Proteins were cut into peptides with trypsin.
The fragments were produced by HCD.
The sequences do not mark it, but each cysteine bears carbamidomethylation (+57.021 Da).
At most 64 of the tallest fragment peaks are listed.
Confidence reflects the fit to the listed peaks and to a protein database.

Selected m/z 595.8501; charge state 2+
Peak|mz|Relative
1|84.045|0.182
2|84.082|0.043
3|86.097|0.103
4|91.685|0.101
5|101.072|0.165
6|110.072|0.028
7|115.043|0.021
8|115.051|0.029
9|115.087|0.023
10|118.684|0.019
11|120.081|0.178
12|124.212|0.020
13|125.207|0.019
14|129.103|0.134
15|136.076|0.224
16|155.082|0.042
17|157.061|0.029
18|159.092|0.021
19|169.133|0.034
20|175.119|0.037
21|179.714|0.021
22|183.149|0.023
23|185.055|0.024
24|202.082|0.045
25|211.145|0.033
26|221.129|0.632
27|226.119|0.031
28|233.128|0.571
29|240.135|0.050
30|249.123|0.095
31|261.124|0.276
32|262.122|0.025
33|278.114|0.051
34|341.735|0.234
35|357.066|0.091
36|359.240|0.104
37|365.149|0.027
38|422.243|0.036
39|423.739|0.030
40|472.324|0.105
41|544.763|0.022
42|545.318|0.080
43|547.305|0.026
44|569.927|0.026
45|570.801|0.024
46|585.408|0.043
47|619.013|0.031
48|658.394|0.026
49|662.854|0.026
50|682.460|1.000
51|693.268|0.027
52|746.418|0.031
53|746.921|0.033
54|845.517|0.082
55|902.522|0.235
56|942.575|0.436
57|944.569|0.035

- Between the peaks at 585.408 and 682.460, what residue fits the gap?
  Measured gap 97.052 versus residue mass 97.053: a match to proline (P).

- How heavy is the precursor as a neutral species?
  1189.686 Da, obtained as 2 × (m/z − 1.00728).

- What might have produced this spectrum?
  TFPYPLLLAR
Conf.: almost certain

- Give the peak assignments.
  Imm-L/I: 86.097
Imm-F: 120.081
Imm-Y: 136.076
y1: 175.119
internal-PL-CO: 183.149
internal-PL: 211.145
a2: 221.129
internal-PY-CO: 233.128
b2: 249.123
internal-PY: 261.124
y6 2+: 341.735
y3: 359.240
y4: 472.324
y5: 585.408
y6: 682.460
y7: 845.517
y8: 942.575

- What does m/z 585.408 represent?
  The identity of the m/z 585.408 peak is y5: the last 5 residues (LLLAR), charge 1+.

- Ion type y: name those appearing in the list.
  y1, y3, y4, y5, y6, y7 and y8.

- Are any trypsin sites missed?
  Missed sites: 0.